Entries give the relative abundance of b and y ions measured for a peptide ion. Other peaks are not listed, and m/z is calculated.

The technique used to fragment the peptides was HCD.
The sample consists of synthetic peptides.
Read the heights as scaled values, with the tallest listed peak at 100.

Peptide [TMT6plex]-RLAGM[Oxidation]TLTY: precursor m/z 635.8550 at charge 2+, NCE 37
182.081 = 81 [y1]; 283.129 = 100 [y2]; 314.211 = 8 [b4++]; 386.271 = 18 [b1];
387.728 = 25 [b5++]; 438.252 = 47 [b6++]; 494.794 = 30 [b7++]; 545.318 = 18 [b8++];
570.393 = 9 [b3]; 627.414 = 17 [b4]; 774.449 = 12 [b5]; 875.497 = 30 [b6];
988.581 = 12 [b7]

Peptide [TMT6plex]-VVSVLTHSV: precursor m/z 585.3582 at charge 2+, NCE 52
118.086 = 2 [y1]; 205.118 = 2 [y2]; 329.239 = 58 [b1]; 342.177 = 3 [y3];
428.307 = 45 [b2]; 515.339 = 100 [b3]; 614.407 = 37 [b4]; 727.492 = 10 [b5]

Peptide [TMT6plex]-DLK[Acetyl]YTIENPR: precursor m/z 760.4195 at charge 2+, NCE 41
175.119 = 37 [y1]; 272.172 = 50 [y2]; 345.197 = 100 [b1]; 386.215 = 28 [y3];
446.753 = 9 [b5++]; 458.281 = 33 [b2]; 515.257 = 7 [y4]; 628.387 = 76 [b3];
729.389 = 9 [y6]; 791.450 = 33 [b4]; 892.498 = 31 [b5]; 1062.558 = 6 [y8];
1134.624 = 5 [b7]; 1175.642 = 17 [y9]

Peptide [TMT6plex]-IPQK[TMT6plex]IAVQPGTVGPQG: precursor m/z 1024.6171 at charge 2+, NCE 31
204.098 = 10 [y2]; 301.151 = 83 [y3]; 343.254 = 93 [b1]; 358.172 = 68 [y4];
440.307 = 2 [b2]; 457.241 = 18 [y5]; 558.288 = 5 [y6]; 568.366 = 3 [b3];
615.310 = 2 [y7]; 668.939 = 100 [b8++]; 712.362 = 84 [y8]; 717.466 = 3 [b9++];
745.977 = 14 [b10++]; 796.500 = 58 [b11++]; 840.421 = 8 [y9]; 846.035 = 45 [b12++];
853.494 = 3 [y15++]; 874.545 = 35 [b13++]; 923.072 = 1 [b14++]; 925.624 = 11 [b4];
987.101 = 8 [b15++]; 1038.708 = 16 [b5]; 1109.745 = 19 [b6]; 1208.813 = 35 [b7];
1336.872 = 59 [b8]; 1490.946 = 4 [b10]; 1591.994 = 7 [b11]; 1691.062 = 5 [b12];
1705.980 = 7 [y15]; 1748.083 = 5 [b13]

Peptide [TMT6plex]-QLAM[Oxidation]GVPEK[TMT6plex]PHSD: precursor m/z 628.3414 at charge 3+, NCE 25
221.077 = 1 [y2]; 358.136 = 4 [y3]; 358.229 = 2 [b1]; 406.727 = 8 [y5++];
455.188 = 37 [y4]; 471.313 = 7 [b2]; 519.775 = 100 [y7++]; 542.350 = 14 [b3];
569.309 = 2 [y8++]; 671.337 = 2 [y10++]; 689.385 = 18 [b4]; 714.918 = 80 [b9++];
746.407 = 53 [b5]; 812.446 = 7 [y5]; 831.974 = 3 [b11++]; 845.475 = 41 [b6];
941.489 = 4 [y6]; 1038.542 = 90 [y7]; 1071.571 = 3 [b8]

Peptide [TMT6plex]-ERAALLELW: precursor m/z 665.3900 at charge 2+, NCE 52
205.097 = 88 [y1]; 318.181 = 8 [y2]; 329.198 = 100 [b4++]; 359.213 = 60 [b1];
385.740 = 48 [b5++]; 442.282 = 16 [b6++]; 506.803 = 8 [b7++]; 515.314 = 56 [b2];
586.351 = 52 [b3]; 657.388 = 92 [b4]; 770.472 = 76 [b5]; 883.556 = 20 [b6];
1012.599 = 8 [b7]

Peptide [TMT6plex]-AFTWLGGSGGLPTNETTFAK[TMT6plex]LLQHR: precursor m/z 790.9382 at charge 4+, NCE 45
175.119 = 45 [y1]; 301.207 = 34 [b1]; 312.178 = 13 [y2]; 440.236 = 10 [y3];
448.276 = 49 [b2]; 512.335 = 4 [y6++]; 547.853 = 5 [y7++]; 549.323 = 100 [b3];
553.320 = 9 [y4]; 621.388 = 7 [y8++]; 666.405 = 11 [y5]; 671.911 = 7 [y9++];
722.435 = 11 [y10++]; 735.403 = 69 [b4]; 786.957 = 5 [y11++]; 843.978 = 10 [y12++];
848.487 = 24 [b5]; 894.502 = 11 [y13++]; 905.508 = 14 [b6]; 943.028 = 23 [y14++];
962.530 = 11 [b7]; 1023.662 = 7 [y6]; 1049.562 = 5 [b8]; 1094.700 = 12 [y7];
1106.583 = 6 [b9]; 1163.605 = 23 [b10]; 1241.768 = 7 [y8]; 1342.816 = 7 [y9]

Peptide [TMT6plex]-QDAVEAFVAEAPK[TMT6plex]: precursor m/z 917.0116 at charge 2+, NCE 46
358.229 = 27 [b1]; 376.276 = 28 [y1]; 473.256 = 100 [b2]; 473.328 = 59 [y2];
544.293 = 50 [b3]; 544.366 = 7 [y3]; 643.361 = 26 [b4]; 673.408 = 2 [y4];
772.404 = 35 [b5]; 843.441 = 26 [b6]; 990.509 = 10 [b7]; 1089.578 = 3 [b8];
1160.615 = 1 [b9]

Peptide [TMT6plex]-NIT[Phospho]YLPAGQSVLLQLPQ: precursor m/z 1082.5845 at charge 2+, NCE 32
147.076 = 16 [y1]; 244.129 = 100 [y2]; 357.213 = 15 [y3]; 801.375 = 18 [b4];
914.459 = 67 [b5]; 1082.548 = 27 [b7]; 1139.570 = 7 [b8]; 1267.629 = 9 [b9]

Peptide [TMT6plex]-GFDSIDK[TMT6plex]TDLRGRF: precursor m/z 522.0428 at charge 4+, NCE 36
287.192 = 1 [b1]; 324.701 = 100 [y5++]; 379.209 = 2 [y3]; 407.914 = 5 [y8+++];
434.260 = 1 [b2]; 512.961 = 5 [y11+++]; 549.287 = 9 [b3]; 636.319 = 4 [b4];
719.385 = 33 [b9++]; 864.430 = 3 [b6]

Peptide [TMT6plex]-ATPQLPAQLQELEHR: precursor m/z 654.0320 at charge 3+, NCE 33
175.119 = 12 [y1]; 301.207 = 4 [b1]; 312.178 = 25 [y2]; 402.255 = 41 [b2];
406.206 = 2 [y6++]; 441.220 = 10 [y3]; 462.749 = 4 [y7++]; 526.778 = 4 [y8++];
554.305 = 13 [y4]; 562.296 = 4 [y9++]; 610.823 = 41 [y10++]; 627.366 = 100 [b4];
667.365 = 5 [y11++]; 683.347 = 18 [y5]; 740.450 = 76 [b5]; 811.406 = 26 [y6];
908.540 = 6 [b7]; 924.490 = 19 [y7]; 1036.599 = 5 [b8]; 1052.548 = 8 [y8];
1123.585 = 7 [y9]; 1149.683 = 1 [b9]; 1220.638 = 21 [y10]

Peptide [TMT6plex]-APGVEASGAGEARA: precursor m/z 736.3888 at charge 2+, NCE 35
246.156 = 5 [y2]; 301.207 = 100 [b1]; 317.193 = 34 [y3]; 398.260 = 2 [b2];
455.282 = 5 [b3]; 503.257 = 4 [y5]; 554.350 = 10 [b4]; 574.294 = 2 [y6];
586.289 = 15 [y13++]; 631.316 = 6 [y7]; 683.393 = 15 [b5]; 691.865 = 10 [b13++];
718.348 = 13 [y8]; 754.430 = 6 [b6]; 789.385 = 23 [y9]; 841.462 = 6 [b7];
898.483 = 3 [b8]; 918.428 = 11 [y10]; 969.520 = 4 [b9]; 1017.496 = 4 [y11];
1026.542 = 4 [b10]; 1074.517 = 9 [y12]; 1155.584 = 11 [b11]; 1171.570 = 89 [y13];
1226.621 = 2 [b12]